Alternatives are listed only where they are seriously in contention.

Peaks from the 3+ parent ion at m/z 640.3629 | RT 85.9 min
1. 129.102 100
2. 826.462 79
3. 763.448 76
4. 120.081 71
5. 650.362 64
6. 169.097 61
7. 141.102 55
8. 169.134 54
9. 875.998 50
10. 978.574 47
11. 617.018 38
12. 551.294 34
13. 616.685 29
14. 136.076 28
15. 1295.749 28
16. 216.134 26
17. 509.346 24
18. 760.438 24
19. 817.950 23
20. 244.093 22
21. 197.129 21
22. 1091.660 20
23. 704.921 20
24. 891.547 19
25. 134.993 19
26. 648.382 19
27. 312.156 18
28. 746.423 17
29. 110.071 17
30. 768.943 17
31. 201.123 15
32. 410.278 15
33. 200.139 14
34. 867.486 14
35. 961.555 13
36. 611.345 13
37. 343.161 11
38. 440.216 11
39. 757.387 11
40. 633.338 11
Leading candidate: APVDQLGFLSKLVYRVN
ID confidence: 99%
PTMs: none | Error: -0.4 ppm | Bond coverage: 12 of 16 | Protein: Adenosine 5'-monophosphoramidase HINT3 (HINT3, Q9NQE9) | Order not fixed by the main ion series: G7-F8, Y14-N17
Labelled peaks: 826.462 y14^2+, 763.448 y6, 120.081 Imm-F, 650.362 y5, 169.097 b2, 141.102 a2, 169.134 int(PV-28), 875.998 y15^2+, 978.574 y8, 617.018 y16^3+ iso1, 551.294 y4, 616.685 y16^3+, 136.076 Imm-Y, 1295.749 y11, 216.134 int(SK), 760.438 y13-17^2+, 817.950 y14-17^2+, 244.093 int(DQ), 197.129 int(PV), 1091.660 y9, 704.921 y12^2+, 891.547 y7, 648.382 y11^2+, 312.156 int(PVD), 746.423 y6-17, 768.943 y13^2+, 201.123 int(LS), 867.486 y15-17^2+, 961.555 y8-17, 343.161 int(VDQ), 440.216 int(PVDQ), 633.338 y5-17

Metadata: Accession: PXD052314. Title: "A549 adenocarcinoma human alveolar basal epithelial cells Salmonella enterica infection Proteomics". The study's record names Escherichia coli and Homo sapiens. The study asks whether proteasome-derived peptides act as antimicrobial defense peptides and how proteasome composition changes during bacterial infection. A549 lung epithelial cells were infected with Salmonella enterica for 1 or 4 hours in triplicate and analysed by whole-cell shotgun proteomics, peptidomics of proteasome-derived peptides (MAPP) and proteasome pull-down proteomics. Sample details: strain: A549; material: cells. Protease treatment was omitted before the peptides were measured. Acquisition details: instrument Orbitrap Exploris 480, fragmentation HCD.